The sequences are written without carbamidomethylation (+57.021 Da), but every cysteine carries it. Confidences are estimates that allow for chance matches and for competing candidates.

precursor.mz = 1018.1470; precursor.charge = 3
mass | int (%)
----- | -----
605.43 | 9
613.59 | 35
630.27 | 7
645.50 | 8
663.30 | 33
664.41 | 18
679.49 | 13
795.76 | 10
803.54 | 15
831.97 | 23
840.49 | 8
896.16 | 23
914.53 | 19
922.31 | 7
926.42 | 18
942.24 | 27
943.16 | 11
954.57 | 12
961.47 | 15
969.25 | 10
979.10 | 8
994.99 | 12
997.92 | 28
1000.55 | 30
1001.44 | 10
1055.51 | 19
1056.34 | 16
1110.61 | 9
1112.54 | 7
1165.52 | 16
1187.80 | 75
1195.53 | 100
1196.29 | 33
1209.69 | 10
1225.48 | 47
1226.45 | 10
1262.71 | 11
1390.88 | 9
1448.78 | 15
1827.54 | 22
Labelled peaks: none made
Best match: no confident match
Precursor neutral mass: 3051.419 Da

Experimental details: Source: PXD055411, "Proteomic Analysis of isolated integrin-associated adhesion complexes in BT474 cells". Sample origin: Homo sapiens. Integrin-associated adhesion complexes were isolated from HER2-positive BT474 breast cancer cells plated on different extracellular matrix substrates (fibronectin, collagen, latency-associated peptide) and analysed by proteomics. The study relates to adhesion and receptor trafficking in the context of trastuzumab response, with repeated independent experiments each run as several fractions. Sample conditions: strain: BT474; material: isolated integrin-associated adhesion complexes. The data come from LTQ FT. Fragment tolerance: 0.5 m/z.